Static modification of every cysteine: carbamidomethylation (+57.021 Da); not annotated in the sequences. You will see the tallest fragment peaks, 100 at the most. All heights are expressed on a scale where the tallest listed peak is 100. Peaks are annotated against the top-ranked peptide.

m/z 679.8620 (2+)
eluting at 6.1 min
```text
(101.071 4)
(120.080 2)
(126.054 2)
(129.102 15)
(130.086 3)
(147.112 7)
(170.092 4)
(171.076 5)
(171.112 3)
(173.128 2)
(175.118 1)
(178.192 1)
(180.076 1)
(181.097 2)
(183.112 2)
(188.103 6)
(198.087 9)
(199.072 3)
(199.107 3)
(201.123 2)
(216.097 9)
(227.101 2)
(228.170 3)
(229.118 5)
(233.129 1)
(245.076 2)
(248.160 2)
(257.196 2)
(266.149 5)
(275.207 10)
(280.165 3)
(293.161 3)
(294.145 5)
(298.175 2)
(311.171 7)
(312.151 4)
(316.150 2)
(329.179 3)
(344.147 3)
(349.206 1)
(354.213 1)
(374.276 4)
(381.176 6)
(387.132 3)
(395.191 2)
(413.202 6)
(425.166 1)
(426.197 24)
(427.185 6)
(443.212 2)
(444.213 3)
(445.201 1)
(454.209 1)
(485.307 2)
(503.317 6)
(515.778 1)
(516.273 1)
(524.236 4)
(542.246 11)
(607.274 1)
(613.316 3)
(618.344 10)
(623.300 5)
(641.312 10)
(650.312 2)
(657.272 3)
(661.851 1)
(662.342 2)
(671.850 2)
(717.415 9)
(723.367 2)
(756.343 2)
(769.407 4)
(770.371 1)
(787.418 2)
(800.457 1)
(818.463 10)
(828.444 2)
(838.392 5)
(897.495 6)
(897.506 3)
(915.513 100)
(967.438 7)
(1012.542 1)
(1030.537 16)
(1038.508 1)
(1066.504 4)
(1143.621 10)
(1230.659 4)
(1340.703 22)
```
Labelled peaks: 147.112 -> y1 | 275.207 -> y2 | 374.276 -> y3 | 503.317 -> y4 | 618.344 -> y5 | 717.415 -> y6 | 818.463 -> y7 | 915.513 -> y8 | 1030.537 -> y9 | 515.778 -> y9²⁺ | 1143.621 -> y10 | 1230.659 -> y11 | 216.097 -> b2 | 329.179 -> b3 | 444.213 -> b4 | 129.102 -> y1-H2O | 130.086 -> y1-NH3 | 257.196 -> y2-H2O | 485.307 -> y4-H2O | 800.457 -> y7-H2O | 897.506 -> y8-H2O | 198.087 -> b2-H2O | 199.072 -> b2-NH3 | 311.171 -> b3-H2O | 312.151 -> b3-NH3 | 426.197 -> b4-H2O | 427.185 -> b4-NH3 | 524.236 -> b5-NH3 | 723.367 -> b7-H2O | 838.392 -> b8-H2O | 967.438 -> b9-H2O | 1066.504 -> b10-H2O | 101.071 -> a1 | 188.103 -> a2 | 171.112 -> int. PT-CO | 173.128 -> int. SL-CO | 181.097 -> int. PT-H2O | 183.112 -> int. SL-H2O | 199.107 -> int. PT | 201.123 -> int. SL | 228.170 -> int. VK | 229.118 -> int. LD | 245.076 -> int. DE | 280.165 -> int. PTV-H2O | 298.175 -> int. PTV | 316.150 -> int. SLD | 344.147 -> int. VDE | 413.202 -> int. SLDP | 443.212 -> int. VDEV | 542.246 -> int. PTVDE | 641.312 -> int. PTVDEV
First choice: QSLDPTVDEVKK, probability 0.99
Elemental formula: C58H99N15O22 | Calculated mass: 1357.7089 Da | Mass error: +0.4 ppm | Matched intensity: 77% | Backbone bonds with an ion: 11 of 11

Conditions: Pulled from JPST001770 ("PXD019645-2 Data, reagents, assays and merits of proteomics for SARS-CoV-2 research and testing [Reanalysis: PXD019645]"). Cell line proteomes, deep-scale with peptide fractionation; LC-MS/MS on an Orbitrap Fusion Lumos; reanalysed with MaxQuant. The proteins had been digested by trypsin. These spectra were measured on Orbitrap Fusion Lumos.